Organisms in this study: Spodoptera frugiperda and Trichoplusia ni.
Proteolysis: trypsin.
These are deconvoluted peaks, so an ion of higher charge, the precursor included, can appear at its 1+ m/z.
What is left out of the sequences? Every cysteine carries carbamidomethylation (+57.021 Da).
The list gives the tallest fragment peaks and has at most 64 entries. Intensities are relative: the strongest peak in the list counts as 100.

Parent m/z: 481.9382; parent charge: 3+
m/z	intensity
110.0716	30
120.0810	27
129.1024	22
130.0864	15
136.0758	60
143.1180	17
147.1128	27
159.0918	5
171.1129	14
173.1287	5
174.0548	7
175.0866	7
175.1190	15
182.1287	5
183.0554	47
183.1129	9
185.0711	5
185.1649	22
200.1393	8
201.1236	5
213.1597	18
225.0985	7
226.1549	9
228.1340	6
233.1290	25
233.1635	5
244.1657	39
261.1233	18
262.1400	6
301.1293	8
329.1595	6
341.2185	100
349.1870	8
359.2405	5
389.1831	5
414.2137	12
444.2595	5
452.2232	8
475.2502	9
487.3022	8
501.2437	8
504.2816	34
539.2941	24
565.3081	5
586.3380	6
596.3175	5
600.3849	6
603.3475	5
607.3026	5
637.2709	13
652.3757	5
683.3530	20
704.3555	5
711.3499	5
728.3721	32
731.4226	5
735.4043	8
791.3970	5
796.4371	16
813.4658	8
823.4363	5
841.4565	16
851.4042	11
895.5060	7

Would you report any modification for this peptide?
No, none.

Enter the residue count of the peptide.
12 residues long.

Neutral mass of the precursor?
The neutral mass is 1442.793 Da, from (m/z − 1.00728) × 3.

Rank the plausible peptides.
1. LYHSLNLVYPPK 99%

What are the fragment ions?
341.2185 y3, 136.0758 Y immonium, 244.1657 y2, 504.2816 y4, 728.3721 b6, 110.0716 H immonium, 147.1128 y1, 233.1290 internal YP-CO, 185.1649 internal LV-CO, 129.1024 y1-H2O, 261.1233 internal YP, 213.1597 internal LV, 841.4565 b7, 130.0864 y1-NH3, 171.1129 y3(2+), 414.2137 b3, 183.1129 internal SL-H2O, 226.1549 y2-H2O, 452.2232 internal HSLN, 501.2437 b4, 200.1393 internal LN-CO, 813.4658 a7, 301.1293 internal YH, 225.0985 internal HS, 228.1340 internal LN, 596.3175 b5-H2O, 711.3499 b6-NH3, 201.1236 internal SL, 173.1287 internal SL-CO, 603.3475 y5